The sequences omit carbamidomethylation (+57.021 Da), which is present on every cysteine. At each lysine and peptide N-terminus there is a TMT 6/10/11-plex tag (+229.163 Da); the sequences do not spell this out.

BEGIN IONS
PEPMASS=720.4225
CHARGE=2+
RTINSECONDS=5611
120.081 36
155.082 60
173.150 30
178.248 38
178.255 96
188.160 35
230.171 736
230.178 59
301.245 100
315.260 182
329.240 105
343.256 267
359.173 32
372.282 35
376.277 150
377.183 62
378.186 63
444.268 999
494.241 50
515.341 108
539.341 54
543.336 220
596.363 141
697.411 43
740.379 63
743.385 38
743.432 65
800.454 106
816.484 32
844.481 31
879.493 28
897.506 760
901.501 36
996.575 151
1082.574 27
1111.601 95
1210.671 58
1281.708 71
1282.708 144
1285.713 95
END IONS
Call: VDVPGFGYK
P(correct): 0.99
Elemental formula: C63[13C]8H108N12[15N]2O17
Calculated mass: 1438.8226 Da
Precursor mass error: +5.4 ppm
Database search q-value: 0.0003
Organism: Desulfitobacterium hafniense
Precursor neutral mass: 1438.830 Da
Annotated peaks: 120.081 imm(F) | 155.082 internal PG | 230.171 tag ion | 301.245 a(1) | 329.240 b(1) | 359.173 internal PGFG | 376.277 y(1) | 444.268 b(2) | 515.341 a(3) | 539.341 y(2) | 543.336 b(3) | 596.363 y(3) | 697.411 b(5) | 743.432 y(4) | 800.454 y(5) | 816.484 a(6) | 844.481 b(6) | 897.506 y(6) | 901.501 b(7) | 996.575 y(7) | 1111.601 y(8)

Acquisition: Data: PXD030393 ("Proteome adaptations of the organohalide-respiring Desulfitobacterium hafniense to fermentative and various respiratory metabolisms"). Taxon: Desulfitobacterium hafniense DCB-2. Experimental condition: strain: DCB-2; material: cells; extract: OFF-Gel peptide fraction; fraction: 03. The sample was digested using trypsin. Spectra were recorded on Orbitrap Fusion Lumos using HCD fragmentation.